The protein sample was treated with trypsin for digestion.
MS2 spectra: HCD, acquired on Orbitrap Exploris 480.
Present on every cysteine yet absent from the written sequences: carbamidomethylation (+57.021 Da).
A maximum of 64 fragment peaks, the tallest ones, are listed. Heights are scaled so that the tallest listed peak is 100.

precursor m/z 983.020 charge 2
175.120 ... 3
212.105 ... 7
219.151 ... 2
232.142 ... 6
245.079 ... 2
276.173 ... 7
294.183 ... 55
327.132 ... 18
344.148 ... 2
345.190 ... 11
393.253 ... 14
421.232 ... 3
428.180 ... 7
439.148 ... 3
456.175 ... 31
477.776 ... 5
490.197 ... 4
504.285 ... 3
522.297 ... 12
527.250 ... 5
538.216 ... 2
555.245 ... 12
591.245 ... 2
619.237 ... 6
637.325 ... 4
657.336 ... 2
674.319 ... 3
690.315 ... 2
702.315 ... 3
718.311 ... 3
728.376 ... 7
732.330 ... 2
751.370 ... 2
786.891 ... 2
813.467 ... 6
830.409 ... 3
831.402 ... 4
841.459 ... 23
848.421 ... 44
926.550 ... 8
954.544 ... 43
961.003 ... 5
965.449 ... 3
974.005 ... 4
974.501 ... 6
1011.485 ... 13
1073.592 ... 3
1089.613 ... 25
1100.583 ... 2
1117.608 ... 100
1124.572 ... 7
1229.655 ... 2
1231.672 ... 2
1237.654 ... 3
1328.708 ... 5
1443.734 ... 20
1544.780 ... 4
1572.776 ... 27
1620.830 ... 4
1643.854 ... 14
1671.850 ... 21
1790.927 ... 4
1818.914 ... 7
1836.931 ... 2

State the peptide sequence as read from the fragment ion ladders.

For precursor m/z 983.020 and charge 2+: neutral mass 1964.025 Da.

y ladder, starting at 19.018 for water plus a proton, read from the C-terminus:
y2 294.183: +275.165 = possibly F + K
y3 393.253: +99.070 = V
y4 522.297: +129.044 = E
y5 637.325: +115.028 = D
y6 751.370: +114.045 = N
y7 848.421: +97.051 = P
y8 1011.485: +163.064 = Y
y9 1124.572: +113.087 = L/I
y10 1237.654: +113.082 = L/I
y? 1620.830: +383.176 = a gap, not read here
Remaining mass between the last y ion and MH+: 344.20 = a gap, not read here

b ions in order from the N-terminus, measured from a proton (1.007):
b? 345.190: +344.183 = a gap, not read here
b? 657.336: +312.146 = a gap, not read here
b? 728.376: +71.040 = A
b? 841.459: +113.083 = L/I
b? 954.544: +113.085 = L/I
b? 1117.608: +163.064 = Y
b? 1328.708: +211.100 = possibly N + P
b? 1443.734: +115.026 = D
b? 1572.776: +129.042 = E
b? 1671.850: +99.074 = V
b? 1818.914: +147.064 = F
The gap from the last b ion to the whole peptide (MH+, less water) is 128.11, which corresponds to K

Sequence with mass gaps: (344.183 Da)(312.146 Da)ALLYPNDEVFK. Each L may be isoleucine.

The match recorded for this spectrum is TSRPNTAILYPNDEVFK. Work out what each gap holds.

Gap 344.183 -> TSR (344.181)
Gap 312.146 -> PNT (312.143)
Its calculated mass is 1964.000 Da, and the precursor gives 1964.025.

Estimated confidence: high
Interpreted peaks: int(PN) (212.105) | int(DE) (245.079) | y2-H2O (276.173) | y2 (294.183) | int(PND) (327.132) | int(DEV) (344.148) | b3 (345.190) | y3 (393.253) | b8(2+) (421.232) | int(PNDE) (456.175) | b9(2+) (477.776) | int(YPND) (490.197) | y4-H2O (504.285) | y4 (522.297) | int(PNDEV) (555.245) | y5 (637.325) | b6 (657.336) | int(PNDEVF) (702.315) | b7 (728.376) | y6 (751.370) | b14(2+) (786.891) | a8 (813.467) | y7-H2O (830.409) | y7-NH3 (831.402) | b8 (841.459) | y7 (848.421) | a9 (926.550) | b9 (954.544) | p-H2O(2+) (974.005) | p-NH3(2+) (974.501) | y8 (1011.485) | a10 (1089.613) | b10-NH3 (1100.583) | b10 (1117.608) | y9 (1124.572) | y10 (1237.654) | b12 (1328.708) | b13 (1443.734) | a14 (1544.780) | b14 (1572.776) | y14 (1620.830) | a15 (1643.854) | b15 (1671.850) | a16 (1790.927) | b16 (1818.914)